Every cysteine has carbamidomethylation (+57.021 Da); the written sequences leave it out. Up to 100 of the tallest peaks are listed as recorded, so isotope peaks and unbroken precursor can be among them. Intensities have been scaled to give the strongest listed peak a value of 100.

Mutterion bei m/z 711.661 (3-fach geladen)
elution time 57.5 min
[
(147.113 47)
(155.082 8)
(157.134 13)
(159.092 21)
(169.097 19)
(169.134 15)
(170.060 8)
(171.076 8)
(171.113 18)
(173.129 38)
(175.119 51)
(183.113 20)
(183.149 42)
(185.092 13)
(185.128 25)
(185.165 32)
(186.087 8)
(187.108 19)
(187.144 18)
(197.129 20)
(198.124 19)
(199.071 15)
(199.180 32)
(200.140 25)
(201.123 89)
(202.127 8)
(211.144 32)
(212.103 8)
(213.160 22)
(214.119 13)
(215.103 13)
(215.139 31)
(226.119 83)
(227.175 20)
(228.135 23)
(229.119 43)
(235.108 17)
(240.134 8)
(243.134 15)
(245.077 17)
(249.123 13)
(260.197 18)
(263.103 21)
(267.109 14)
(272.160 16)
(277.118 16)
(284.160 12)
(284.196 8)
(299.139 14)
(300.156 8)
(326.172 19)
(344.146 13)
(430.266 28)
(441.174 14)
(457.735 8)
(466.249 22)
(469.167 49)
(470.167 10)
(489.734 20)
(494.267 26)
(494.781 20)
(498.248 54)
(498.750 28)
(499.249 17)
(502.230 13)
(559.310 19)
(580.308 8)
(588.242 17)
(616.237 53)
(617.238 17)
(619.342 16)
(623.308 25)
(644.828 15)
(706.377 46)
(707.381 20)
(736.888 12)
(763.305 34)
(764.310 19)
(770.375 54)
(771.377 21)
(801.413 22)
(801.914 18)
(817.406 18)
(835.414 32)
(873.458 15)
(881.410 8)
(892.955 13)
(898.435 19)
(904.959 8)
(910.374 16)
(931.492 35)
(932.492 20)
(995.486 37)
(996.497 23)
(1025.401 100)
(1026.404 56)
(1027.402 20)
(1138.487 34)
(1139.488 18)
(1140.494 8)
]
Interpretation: DSEHFFFDLPQFESM(ox)LK
Certainty: 0.99
PTMs: oxidation on M15 | Intensity explained: 46% | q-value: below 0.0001
Interpreted peaks: y1+ (147.113), y2+ (260.197), int. DLP (326.172), y4-CH4SO+ (430.266), a4+ (441.174), y8-CH4SO++ (466.249), b4+ (469.167), b4+ M+1 (470.167), y8-NH3++ (489.734), y4+ (494.267), y8++ (498.248), y8++ M+1 (498.750), y8++ M+2 (499.249), int. PQFE (502.230), y5-CH4SO+ (559.310), a5+ (588.242), b5+ (616.237), b5+ M+1 (617.238), y5+ (623.308), y6-CH4SO+ (706.377), y6-CH4SO+ M+1 (707.381), b6+ (763.305), b6+ M+1 (764.310), y6+ (770.375), y6+ M+1 (771.377), y7-NH3+ (881.410), y7+ (898.435), b7+ (910.374), y8-CH4SO+ (931.492), y8-CH4SO+ M+1 (932.492), y8+ (995.486), y8+ M+1 (996.497), b8+ (1025.401), b8+ M+1 (1026.404), b8+ M+2 (1027.402), b9+ (1138.487), b9+ M+1 (1139.488), b9+ M+2 (1140.494)

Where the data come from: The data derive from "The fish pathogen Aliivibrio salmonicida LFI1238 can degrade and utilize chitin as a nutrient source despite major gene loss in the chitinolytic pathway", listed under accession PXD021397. The sample derives from Aliivibrio salmonicida LFI1238. Sample details: strain: LFI1238; medium: minimal medium with 1% beta-chitin as sole carbon source; time: mid-exponential phase. Peptides were produced with trypsin as the protease. The instrument was Q Exactive, and the fragmentation method was HCD.